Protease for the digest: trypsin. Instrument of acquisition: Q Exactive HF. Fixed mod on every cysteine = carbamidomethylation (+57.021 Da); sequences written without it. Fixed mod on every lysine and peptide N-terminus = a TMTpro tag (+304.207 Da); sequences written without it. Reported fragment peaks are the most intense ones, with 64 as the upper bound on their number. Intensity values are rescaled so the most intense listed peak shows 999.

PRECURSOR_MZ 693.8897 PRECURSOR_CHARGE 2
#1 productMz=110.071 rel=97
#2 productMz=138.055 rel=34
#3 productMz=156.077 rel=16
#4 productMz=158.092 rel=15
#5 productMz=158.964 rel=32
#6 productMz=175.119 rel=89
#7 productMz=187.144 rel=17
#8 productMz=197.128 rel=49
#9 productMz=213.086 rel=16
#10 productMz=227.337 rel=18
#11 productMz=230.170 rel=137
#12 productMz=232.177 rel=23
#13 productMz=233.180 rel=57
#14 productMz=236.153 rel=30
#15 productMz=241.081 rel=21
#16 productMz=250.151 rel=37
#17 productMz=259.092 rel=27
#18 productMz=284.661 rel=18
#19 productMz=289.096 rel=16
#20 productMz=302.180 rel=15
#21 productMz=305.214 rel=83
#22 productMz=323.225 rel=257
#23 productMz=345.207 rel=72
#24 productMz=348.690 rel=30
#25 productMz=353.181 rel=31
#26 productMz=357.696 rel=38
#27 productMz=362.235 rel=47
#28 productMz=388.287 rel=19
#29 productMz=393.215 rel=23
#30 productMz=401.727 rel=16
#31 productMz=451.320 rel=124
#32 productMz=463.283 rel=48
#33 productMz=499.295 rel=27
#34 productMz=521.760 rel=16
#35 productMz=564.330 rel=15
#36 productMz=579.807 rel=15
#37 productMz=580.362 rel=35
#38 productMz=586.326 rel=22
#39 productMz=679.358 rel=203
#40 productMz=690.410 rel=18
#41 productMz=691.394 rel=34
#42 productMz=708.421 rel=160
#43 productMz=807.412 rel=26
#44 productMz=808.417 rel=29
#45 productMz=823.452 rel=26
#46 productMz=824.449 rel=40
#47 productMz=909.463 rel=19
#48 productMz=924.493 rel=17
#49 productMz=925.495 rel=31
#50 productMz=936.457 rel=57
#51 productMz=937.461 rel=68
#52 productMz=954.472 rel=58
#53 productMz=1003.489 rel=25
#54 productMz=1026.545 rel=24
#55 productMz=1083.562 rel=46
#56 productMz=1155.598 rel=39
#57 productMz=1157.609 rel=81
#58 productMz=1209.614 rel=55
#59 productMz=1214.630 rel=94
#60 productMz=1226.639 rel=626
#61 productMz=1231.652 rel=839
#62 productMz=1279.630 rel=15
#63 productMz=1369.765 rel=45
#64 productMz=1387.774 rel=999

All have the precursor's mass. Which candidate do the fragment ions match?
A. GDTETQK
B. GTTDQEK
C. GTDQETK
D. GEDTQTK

GTTDQEK, choice B.

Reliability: very high, 99%
Identified fragments: 451.320 (y1); 580.362 (y2); 708.421 (y3); 823.452 (y4); 924.493 (y5); 362.235 (b1); 463.283 (b2); 564.330 (b3); 679.358 (b4); 807.412 (b5); 936.457 (b6); 690.410 (y3-18); 691.394 (y3-17); 305.214 (tag ion)